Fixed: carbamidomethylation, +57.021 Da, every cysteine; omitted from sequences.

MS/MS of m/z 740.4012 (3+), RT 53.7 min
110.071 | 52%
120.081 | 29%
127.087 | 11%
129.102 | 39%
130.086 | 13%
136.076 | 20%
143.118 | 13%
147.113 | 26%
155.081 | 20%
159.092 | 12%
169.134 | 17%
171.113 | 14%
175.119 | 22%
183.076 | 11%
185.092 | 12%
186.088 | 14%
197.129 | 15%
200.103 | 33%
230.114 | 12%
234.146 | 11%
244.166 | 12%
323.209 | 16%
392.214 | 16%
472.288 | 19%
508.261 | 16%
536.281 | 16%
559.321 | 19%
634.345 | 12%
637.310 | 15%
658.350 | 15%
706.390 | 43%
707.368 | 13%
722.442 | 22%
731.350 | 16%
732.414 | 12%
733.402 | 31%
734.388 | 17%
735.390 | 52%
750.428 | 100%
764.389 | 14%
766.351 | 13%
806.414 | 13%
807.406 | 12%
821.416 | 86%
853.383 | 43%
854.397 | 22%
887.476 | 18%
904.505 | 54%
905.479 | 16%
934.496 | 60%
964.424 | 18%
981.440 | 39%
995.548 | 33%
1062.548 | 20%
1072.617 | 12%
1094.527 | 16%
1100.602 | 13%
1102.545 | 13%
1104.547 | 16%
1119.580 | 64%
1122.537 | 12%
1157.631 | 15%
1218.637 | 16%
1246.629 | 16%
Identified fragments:
- imm F, 120.081
- int PG-28, 127.087
- int AV-28, 143.118
- int PG, 155.081
- int VP-28, 169.134
- int AV, 171.113
- y1, 175.119
- int SP, 185.092
- int GQ, 186.088
- int VP, 197.129
- b2, 230.114
- y4, 472.288
- int PGPVGQ, 536.281
- y5, 559.321
- b13-18^2, 634.345
- y12^2, 658.350
- y6, 706.390
- b7-18, 732.414
- b7-17, 733.402
- y14^2, 735.390
- b7, 750.428
- y7, 821.416
- b9-17, 887.476
- b9, 904.505
- y8, 934.496
- y19^2, 995.548
- y9, 1062.548
- y10-17, 1102.545
- y10, 1119.580
- b12, 1157.631
- y11, 1218.637
Proposed peptide: QTPRPAVPGPVGQLDFSPVTR
How sure: almost certain
Modifications: none; Molecular formula: C99H159N29O29; Monoisotopic mass: 2218.1859 Da; Precursor mass error: -1.8 ppm; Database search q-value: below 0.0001; Protein's organism: Mus musculus; Precursor neutral mass: 2218.182 Da; Order not shown by the fragments: Q1-T2, P3-V7, P8-G9, P18-T20
Probably co-isolated: AQLEGHAVQSTLQSEEWFR, charge 3, m/z 739.36; its peaks: b2 200.103, y4 637.310, y5 766.351, b8 806.414, y6 853.383, y7 981.440, y8 1094.527

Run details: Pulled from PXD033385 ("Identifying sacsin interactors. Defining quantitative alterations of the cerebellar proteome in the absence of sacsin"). The study covers Homo sapiens and Mus musculus. Recorded for this sample: strain: C57BL/6; material: cerebellum; genotype: wild type; extract: whole tissue lysate (8 M urea); method: Orbitrap Exploris 480. For digestion, trypsin was used. Acquired with HCD fragmentation.